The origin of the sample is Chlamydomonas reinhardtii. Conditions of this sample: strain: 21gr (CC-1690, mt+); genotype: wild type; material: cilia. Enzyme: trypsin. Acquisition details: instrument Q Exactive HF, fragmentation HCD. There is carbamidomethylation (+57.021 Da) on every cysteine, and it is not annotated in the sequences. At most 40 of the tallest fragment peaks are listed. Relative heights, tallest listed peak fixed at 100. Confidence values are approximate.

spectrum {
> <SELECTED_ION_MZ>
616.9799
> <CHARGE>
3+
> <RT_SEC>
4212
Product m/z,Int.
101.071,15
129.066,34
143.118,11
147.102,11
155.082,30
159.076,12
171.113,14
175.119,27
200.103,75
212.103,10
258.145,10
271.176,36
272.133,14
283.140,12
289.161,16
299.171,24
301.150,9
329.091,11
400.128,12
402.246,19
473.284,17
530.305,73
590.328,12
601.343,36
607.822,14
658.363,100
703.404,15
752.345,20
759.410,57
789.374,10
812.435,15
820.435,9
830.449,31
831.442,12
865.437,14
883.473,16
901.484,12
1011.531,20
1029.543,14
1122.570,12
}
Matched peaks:
175.119 y1 +R
289.161 y2 +N
402.246 y3 +L
473.284 y4 +A
530.305 y5 +G
601.343 y6 +A
658.363 y7 +G
759.410 y8 +T
830.449 y9 +A
901.484 y10 +A
1029.543 y12 +GA
129.066 b2 +AG
200.103 b3 +A
299.171 b4 +V
272.133 y2-NH3
812.435 y9-H2O
883.473 y10-H2O
1011.531 y12-H2O
101.071 a2
271.176 a4
143.118 internal AV-CO
159.076 internal TG
171.113 internal AV
301.150 internal AATG
Best candidate: AGAVTSTTMGAAATGAGALNR (0.99)
Intensity explained: 76%
Source protein: PAS domain-containing protein (CHLRE_08g362100v5, A0A2K3DGM5)
Residues: 1178-1198
Taxon: Chlamydomonas reinhardtii
Measured neutral mass: 1847.918 Da
Residues the ladder does not order: A1-G2, T5-M9, G10-A11